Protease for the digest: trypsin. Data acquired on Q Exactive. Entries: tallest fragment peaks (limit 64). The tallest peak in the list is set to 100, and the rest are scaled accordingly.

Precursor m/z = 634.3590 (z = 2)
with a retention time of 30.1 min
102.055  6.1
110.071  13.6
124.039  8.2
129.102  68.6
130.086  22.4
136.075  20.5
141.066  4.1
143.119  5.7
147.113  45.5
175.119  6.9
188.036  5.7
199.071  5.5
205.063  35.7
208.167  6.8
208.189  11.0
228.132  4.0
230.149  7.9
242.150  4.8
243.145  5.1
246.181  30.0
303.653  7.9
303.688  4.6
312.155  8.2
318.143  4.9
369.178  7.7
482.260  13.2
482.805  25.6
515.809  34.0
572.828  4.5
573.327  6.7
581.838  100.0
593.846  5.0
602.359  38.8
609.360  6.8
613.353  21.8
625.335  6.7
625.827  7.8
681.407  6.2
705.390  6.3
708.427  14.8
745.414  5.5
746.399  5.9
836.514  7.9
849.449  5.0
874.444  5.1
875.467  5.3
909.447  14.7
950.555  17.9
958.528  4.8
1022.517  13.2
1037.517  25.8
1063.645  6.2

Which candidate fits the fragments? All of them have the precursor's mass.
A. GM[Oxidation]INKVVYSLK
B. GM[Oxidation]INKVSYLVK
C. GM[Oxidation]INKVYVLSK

B, sequence GM[Oxidation]INKVSYLVK. Matching b and y ions: 8 for A, 11 for B and 8 for C.

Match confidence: very strong
Peak labels:
- 147.113: y1
- 246.181: y2
- 609.360: y5
- 708.427: y6
- 836.514: y7
- 950.555: y8
- 1063.645: y9
- 205.063: b2
- 318.143: b3
- 909.447: b8
- 1022.517: b9
- 129.102: y1-H2O
- 130.086: y1-NH3
- 141.066: b2-CH4SO
- 958.528: b9-CH4SO
- 602.359: p-CH4SO 2+
- 136.075: Imm-Y